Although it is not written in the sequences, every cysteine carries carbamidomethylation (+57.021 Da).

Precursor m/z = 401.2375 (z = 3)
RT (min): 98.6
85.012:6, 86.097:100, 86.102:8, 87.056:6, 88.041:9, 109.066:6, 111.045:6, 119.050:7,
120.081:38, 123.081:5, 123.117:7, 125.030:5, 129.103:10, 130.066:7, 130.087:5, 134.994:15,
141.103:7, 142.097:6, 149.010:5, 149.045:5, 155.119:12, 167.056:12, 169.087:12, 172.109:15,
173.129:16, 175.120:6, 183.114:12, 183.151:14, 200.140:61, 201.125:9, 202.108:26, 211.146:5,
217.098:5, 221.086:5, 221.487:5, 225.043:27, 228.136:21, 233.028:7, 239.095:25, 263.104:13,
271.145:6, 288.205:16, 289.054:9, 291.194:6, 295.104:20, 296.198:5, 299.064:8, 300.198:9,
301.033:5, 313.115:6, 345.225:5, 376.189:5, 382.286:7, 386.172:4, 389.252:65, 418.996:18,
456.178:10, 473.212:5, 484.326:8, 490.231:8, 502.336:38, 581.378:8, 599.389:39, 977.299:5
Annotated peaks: 86.097 is L/I immonium, 87.056 is a1, 88.041 is D immonium, 120.081 is F immonium, 172.109 is y1-NH3, 173.129 is int. TV-CO, 183.114 is int. TV-H2O, 183.151 is int. LP-CO, 200.140 is a2, 201.125 is int. TV, 211.146 is int. LP, 228.136 is b2, 263.104 is int. FD, 288.205 is y2, 291.194 is y5-H2O²⁺, 300.198 is y5²⁺, 376.189 is int. LFD, 389.252 is y3, 484.326 is y4-H2O, 490.231 is b4, 502.336 is y4, 581.378 is y5-H2O, 599.389 is y5
Possible peptides: {"NLFDLPLTVR[+14.0157]": "85%", "anything else": "15%"}
Mods: methylation on R10 | Elemental formula: C56H92N14O15 | Calculated mass: 1200.6867 Da | Mass error: +3.3 ppm | Precursor neutral mass: 1200.691 Da

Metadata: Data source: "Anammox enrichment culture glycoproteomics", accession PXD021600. Organisms in this study: Candidatus Kuenenia stuttgartensis and Candidatus Brocadia sapporoensis. The sample: material: enrichment culture biomass. Protease for the digest: trypsin. For these measurements the instrument was Q Exactive and fragmentation was done by HCD.